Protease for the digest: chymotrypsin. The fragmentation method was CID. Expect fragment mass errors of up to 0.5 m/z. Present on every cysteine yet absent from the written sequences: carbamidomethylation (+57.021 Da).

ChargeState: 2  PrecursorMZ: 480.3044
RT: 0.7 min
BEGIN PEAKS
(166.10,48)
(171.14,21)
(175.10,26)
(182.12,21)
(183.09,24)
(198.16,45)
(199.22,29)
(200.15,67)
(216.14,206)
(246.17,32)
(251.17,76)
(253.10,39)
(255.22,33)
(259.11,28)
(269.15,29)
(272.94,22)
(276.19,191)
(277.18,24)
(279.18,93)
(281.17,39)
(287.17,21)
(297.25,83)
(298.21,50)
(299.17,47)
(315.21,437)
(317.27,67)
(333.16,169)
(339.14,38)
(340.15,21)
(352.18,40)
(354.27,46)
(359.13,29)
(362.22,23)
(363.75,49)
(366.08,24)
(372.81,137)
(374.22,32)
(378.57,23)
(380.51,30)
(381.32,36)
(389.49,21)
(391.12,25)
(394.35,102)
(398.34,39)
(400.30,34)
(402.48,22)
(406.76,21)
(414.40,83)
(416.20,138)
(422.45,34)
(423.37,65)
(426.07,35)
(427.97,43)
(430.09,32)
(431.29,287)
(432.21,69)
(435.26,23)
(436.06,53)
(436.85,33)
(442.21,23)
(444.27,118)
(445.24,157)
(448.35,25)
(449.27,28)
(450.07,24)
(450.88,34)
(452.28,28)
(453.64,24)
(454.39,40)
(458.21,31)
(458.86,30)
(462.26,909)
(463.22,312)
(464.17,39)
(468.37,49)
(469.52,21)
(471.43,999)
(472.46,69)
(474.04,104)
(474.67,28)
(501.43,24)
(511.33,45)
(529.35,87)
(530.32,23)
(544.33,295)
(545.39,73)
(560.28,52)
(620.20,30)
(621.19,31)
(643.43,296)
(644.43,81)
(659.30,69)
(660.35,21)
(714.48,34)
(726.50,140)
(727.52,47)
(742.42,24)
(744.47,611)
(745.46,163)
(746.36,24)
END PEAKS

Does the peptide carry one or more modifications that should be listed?
Nope.

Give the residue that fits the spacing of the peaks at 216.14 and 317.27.
Delta = 101.13; match: threonine (T) (residue mass 101.05).

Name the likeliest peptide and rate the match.
SKTVIGKAR, secure

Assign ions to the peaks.
175.10  y_1
198.16  b_2-H2O
216.14  b_2
246.17  y_2
317.27  b_3
372.81  y_7(2+)
374.22  y_3
416.20  b_4
431.29  y_4
432.21  y_4 isotope
471.43  p-H2O(2+)
511.33  b_5-H2O
529.35  b_5
530.32  b_5 isotope
544.33  y_5
545.39  y_5 isotope
643.43  y_6
644.43  y_6 isotope
714.48  b_7
726.50  y_7-H2O
744.47  y_7
745.46  y_7 isotope

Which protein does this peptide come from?
Transmembrane protein 106B (TMEM106B, Q9NUM4), residues 172 to 180.

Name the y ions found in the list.
y1, y2, y3, y4, y5, y6 and y7.